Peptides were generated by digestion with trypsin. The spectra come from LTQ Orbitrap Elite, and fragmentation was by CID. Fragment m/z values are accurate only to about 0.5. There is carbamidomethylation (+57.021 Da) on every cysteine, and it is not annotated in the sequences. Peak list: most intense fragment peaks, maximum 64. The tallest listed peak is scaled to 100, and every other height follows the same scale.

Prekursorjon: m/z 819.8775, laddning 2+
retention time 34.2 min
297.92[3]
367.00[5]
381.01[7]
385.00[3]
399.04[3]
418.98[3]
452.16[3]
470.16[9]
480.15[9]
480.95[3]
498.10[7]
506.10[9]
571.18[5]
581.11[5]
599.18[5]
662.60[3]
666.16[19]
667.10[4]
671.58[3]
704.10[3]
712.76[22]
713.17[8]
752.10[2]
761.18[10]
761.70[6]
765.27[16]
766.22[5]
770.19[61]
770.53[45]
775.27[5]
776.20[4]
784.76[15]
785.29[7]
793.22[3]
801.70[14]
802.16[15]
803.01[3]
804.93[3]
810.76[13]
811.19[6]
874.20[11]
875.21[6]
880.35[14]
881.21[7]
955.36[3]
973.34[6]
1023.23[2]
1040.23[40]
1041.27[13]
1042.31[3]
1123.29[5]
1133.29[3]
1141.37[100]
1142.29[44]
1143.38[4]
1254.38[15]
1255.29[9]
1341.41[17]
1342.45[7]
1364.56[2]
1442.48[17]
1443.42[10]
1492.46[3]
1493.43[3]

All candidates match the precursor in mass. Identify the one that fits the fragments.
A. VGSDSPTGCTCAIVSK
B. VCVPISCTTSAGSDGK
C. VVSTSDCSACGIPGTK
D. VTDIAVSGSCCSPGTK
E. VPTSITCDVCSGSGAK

E
Counting the matched b and y ions gives 4 for A, 2 for B, 3 for C, 5 for D and 22 for E.

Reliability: secure
Ions assigned: b3 at 297.92, b4-H2O at 367.00, b4 at 385.00, y5 at 418.98, a5 at 470.16, b5-H2O at 480.15, b5 at 498.10, y6 at 506.10, b6-H2O at 581.11, b6 at 599.18, y7 at 666.16, y7 M+1 at 667.10, y14-H2O 2+ at 712.76, y15-H2O 2+ at 761.18, y8 at 765.27, y8 M+1 at 766.22, y15 2+ at 770.19, p-H2O 2+ at 810.76, b8 at 874.20, b8 M+1 at 875.21, y9 at 880.35, y9 M+1 at 881.21, b9-H2O at 955.36, b9 at 973.34, y10-NH3 at 1023.23, y10 at 1040.23, y10 M+1 at 1041.27, y11-H2O at 1123.29, b10 at 1133.29, y11 at 1141.37, y11 M+1 at 1142.29, y12 at 1254.38, y12 M+1 at 1255.29, y13 at 1341.41, y13 M+1 at 1342.45, b13 at 1364.56, y14 at 1442.48, y14 M+1 at 1443.42, b15 at 1492.46, b15 M+1 at 1493.43